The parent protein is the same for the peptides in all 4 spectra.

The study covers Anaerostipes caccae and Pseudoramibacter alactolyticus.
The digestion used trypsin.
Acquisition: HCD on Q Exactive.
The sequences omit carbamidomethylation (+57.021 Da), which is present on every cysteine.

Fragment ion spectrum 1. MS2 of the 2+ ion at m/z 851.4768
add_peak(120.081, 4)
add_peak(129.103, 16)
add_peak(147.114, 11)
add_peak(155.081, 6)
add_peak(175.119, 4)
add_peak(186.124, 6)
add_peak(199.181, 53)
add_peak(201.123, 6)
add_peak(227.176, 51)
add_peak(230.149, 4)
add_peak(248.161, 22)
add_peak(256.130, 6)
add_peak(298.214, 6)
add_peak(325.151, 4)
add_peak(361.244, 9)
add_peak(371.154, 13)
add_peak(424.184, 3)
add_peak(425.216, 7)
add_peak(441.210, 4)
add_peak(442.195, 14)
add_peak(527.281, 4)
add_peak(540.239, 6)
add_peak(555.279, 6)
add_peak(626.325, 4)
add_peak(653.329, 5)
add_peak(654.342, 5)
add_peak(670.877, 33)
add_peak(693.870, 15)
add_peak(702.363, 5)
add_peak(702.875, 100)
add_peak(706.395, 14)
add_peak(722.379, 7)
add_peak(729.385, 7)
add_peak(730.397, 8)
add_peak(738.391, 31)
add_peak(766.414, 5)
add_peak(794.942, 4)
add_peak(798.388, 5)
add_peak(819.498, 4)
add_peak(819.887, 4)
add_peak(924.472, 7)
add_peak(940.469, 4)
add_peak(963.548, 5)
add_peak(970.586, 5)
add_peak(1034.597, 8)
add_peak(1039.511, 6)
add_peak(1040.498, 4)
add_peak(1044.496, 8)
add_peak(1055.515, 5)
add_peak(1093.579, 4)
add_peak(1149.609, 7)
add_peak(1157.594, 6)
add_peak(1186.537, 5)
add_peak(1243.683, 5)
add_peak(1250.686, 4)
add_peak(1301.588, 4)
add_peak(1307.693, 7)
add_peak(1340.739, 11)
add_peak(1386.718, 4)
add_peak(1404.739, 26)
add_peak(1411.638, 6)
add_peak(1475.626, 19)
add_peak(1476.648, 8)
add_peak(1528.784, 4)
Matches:
1) LLAPGTDAIKDM[Oxidation]VITK: 0.99
Peak identities:
* 129.103 = y1-H2O
* 147.114 = y1
* 155.081 = internal PG
* 199.181 = a2
* 227.176 = b2
* 230.149 = y2-H2O
* 248.161 = y2
* 256.130 = internal PGT
* 298.214 = b3
* 361.244 = y3
* 371.154 = internal PGTD
* 442.195 = internal PGTDA
* 555.279 = internal PGTDAI
* 654.342 = y12(2+)
* 670.877 = y13-CH4SO(2+)
* 693.870 = y13-H2O(2+)
* 702.875 = y13(2+)
* 706.395 = y14-CH4SO(2+)
* 722.379 = y6
* 729.385 = y14-H2O(2+)
* 738.391 = y14(2+)
* 794.942 = y15(2+)
* 963.548 = y8
* 1034.597 = y9
* 1149.609 = y10
* 1243.683 = y12-CH4SO
* 1250.686 = y11
* 1307.693 = y12
* 1340.739 = y13-CH4SO
* 1386.718 = y13-H2O
* 1404.739 = y13
Probably co-isolated: LISSDM[Oxidation]DGTLLDSYR, 2+, precursor 851.41. Ions: y1 175.119, y3 425.216, y4 540.239, y5 653.329, y6 766.414, y9 1039.511, y10 1186.537, y13 1475.626

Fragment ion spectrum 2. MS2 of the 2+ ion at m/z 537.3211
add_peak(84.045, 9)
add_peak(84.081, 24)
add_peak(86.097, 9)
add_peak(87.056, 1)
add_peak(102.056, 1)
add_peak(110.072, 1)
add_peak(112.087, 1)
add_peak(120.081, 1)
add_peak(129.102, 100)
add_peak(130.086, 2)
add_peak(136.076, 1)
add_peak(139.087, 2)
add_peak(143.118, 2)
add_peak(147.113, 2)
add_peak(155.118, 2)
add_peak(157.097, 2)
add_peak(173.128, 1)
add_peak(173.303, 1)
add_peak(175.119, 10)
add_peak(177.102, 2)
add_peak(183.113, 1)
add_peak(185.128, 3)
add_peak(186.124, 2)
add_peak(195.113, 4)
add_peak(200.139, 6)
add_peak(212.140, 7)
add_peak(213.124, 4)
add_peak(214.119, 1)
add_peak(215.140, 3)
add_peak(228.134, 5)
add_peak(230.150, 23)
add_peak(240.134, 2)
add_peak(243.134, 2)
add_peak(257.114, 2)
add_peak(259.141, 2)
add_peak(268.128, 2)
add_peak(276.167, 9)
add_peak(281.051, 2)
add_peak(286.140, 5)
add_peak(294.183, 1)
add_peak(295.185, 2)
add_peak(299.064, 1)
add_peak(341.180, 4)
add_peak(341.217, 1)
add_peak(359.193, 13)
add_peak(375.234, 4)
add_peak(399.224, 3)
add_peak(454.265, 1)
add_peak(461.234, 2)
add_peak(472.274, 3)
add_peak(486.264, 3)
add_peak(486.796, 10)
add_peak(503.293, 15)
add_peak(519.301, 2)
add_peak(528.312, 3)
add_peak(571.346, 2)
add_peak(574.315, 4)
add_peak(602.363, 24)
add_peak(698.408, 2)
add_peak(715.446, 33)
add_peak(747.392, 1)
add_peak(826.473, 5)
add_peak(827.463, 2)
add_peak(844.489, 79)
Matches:
1) TKELVQVTR: 0.99
Peak identities:
* 84.045 = E-H2O immonium
* 84.081 = K-NH3 immonium
* 86.097 = L/I immonium
* 102.056 = E immonium
* 112.087 = R-NH3 immonium
* 175.119 = y1
* 200.139 = internal VQ-CO
* 212.140 = b2-H2O
* 213.124 = b2-NH3
* 215.140 = internal EL-CO
* 228.134 = internal VQ
* 230.150 = b2
* 243.134 = internal EL
* 259.141 = y2-NH3
* 276.167 = y2
* 341.180 = b3-H2O
* 341.217 = internal LVQ
* 359.193 = b3
* 375.234 = y3
* 454.265 = b4-H2O
* 472.274 = b4
* 486.264 = y4-NH3
* 486.796 = y8(2+)
* 503.293 = y4
* 528.312 = precursor-H2O(2+)
* 571.346 = b5
* 602.363 = y5
* 715.446 = y6
* 826.473 = y7-H2O
* 827.463 = y7-NH3
* 844.489 = y7

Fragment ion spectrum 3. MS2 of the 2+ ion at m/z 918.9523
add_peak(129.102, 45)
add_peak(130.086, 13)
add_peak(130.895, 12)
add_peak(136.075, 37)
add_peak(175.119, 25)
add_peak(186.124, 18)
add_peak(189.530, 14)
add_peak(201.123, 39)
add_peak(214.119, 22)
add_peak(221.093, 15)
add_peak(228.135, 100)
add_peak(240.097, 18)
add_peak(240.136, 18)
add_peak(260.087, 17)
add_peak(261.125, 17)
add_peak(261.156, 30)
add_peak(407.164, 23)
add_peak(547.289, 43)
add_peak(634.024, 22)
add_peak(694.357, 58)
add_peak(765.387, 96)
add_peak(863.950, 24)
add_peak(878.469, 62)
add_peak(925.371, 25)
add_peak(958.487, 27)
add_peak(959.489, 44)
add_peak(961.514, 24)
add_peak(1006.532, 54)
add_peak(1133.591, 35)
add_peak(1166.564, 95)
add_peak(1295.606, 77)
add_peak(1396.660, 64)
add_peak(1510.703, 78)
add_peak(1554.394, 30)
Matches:
1) INVNTECQIAFAEATR: 0.99
Peak identities:
* 175.119 = y1
* 186.124 = internal NV-CO
* 214.119 = internal NV
* 228.135 = b2
* 547.289 = y5
* 694.357 = y6
* 765.387 = y7
* 878.469 = y8
* 1006.532 = y9
* 1166.564 = y10
* 1295.606 = y11
* 1396.660 = y12
* 1510.703 = y13

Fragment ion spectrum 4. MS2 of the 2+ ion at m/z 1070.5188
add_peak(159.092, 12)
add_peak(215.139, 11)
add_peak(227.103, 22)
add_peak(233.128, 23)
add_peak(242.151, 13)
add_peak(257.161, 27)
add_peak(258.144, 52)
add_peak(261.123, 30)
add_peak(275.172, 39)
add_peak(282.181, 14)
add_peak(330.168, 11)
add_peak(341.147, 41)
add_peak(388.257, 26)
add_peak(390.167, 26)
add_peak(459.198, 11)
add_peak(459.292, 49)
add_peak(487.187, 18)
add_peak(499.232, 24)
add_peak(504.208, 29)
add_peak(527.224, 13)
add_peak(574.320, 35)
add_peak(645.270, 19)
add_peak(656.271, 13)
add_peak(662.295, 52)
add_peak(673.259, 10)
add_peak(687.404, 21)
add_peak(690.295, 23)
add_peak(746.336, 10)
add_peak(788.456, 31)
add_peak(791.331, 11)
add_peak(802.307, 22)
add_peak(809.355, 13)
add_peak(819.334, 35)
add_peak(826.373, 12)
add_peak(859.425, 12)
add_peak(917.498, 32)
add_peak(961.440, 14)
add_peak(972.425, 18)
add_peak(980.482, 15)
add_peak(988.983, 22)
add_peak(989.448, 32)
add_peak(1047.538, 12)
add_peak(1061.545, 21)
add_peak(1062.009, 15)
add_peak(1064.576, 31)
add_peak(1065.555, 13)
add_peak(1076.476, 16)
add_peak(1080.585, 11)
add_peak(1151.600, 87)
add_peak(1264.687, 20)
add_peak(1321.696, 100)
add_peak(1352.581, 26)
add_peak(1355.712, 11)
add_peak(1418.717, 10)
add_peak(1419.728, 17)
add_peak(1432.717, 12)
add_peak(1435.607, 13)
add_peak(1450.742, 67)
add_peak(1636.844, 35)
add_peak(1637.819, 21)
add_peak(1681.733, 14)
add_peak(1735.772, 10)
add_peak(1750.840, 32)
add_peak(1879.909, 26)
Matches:
1) YPENWEGLSFETLDAIQK: 0.99
Peak identities:
* 159.092 = W immonium
* 215.139 = internal TL
* 227.103 = internal PE
* 233.128 = a2
* 242.151 = internal IQ
* 257.161 = y2-H2O
* 258.144 = y2-NH3
* 261.123 = b2
* 275.172 = y2
* 330.168 = internal TLD
* 341.147 = internal PEN
* 388.257 = y3
* 390.167 = b3
* 459.292 = y4
* 487.187 = b4-NH3
* 504.208 = b4
* 527.224 = internal PENW
* 574.320 = y5
* 656.271 = internal PENWE
* 662.295 = a5
* 673.259 = b5-NH3
* 687.404 = y6
* 690.295 = b5
* 788.456 = y7
* 802.307 = b6-NH3
* 819.334 = b6
* 917.498 = y8
* 961.440 = a8
* 972.425 = b8-NH3
* 980.482 = y17-NH3(2+)
* 988.983 = y17(2+)
* 989.448 = b8
* 1047.538 = y9-NH3
* 1062.009 = precursor-NH3(2+)
* 1064.576 = y9
* 1076.476 = b9
* 1151.600 = y10
* 1264.687 = y11
* 1321.696 = y12
* 1352.581 = b11
* 1432.717 = y13-H2O
* 1435.607 = b12-H2O
* 1450.742 = y13
* 1636.844 = y14
* 1681.733 = b14
* 1735.772 = b15-NH3
* 1750.840 = y15
* 1879.909 = y16

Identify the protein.
Fructose-1,6-bisphosphate aldolase, class II (fba, B0MEJ1, Anaerostipes caccae).

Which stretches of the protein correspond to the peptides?
TKELVQVTR (118-126), YPENWEGLSFETLDAIQK (180-197), INVNTECQIAFAEATR (228-243), LLAPGTDAIKDMVITK (262-277).

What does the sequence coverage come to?
59 out of 289 residues (20%).